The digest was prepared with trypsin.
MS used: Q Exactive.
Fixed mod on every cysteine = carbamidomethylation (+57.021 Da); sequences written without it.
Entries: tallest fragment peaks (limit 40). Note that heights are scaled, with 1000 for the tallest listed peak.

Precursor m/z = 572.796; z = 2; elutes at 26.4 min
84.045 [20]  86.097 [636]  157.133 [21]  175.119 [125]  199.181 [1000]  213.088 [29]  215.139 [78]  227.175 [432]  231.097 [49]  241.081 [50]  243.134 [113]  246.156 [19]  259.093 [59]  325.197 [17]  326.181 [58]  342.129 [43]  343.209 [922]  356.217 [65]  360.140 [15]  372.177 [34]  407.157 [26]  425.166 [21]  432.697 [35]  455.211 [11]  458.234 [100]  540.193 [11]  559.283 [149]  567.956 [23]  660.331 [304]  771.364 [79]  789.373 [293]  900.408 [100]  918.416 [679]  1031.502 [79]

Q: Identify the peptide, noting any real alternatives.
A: LLEETTDPAR, confident, 99%

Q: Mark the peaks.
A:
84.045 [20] [imm(E-H2O)]  86.097 [636] [imm(L/I)]  157.133 [21] [unknown]  175.119 [125] [y1]  199.181 [1000] [a2]  213.088 [29] [int DP]  215.139 [78] [int LE-CO]  227.175 [432] [b2]  231.097 [49] [int ET]  241.081 [50] [int EE-H2O]  243.134 [113] [int LE]  246.156 [19] [y2]  259.093 [59] [int EE]  325.197 [17] [y3-H2O]  326.181 [58] [y3-NH3]  342.129 [43] [int EET-H2O]  343.209 [922] [y3]  356.217 [65] [b3]  360.140 [15] [int EET]  372.177 [34] [int LEE]  407.157 [26] [unknown]  425.166 [21] [unknown]  432.697 [35] [unknown]  455.211 [11] [unknown]  458.234 [100] [y4]  540.193 [11] [unknown]  559.283 [149] [y5]  567.956 [23] [unknown]  660.331 [304] [y6]  771.364 [79] [y7-H2O]  789.373 [293] [y7]  900.408 [100] [y8-H2O]  918.416 [679] [y8]  1031.502 [79] [y9]

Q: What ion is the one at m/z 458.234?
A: Ion: y4. m/z: 458.234. Corresponds to the last 4 residues (DPAR), charge 1+.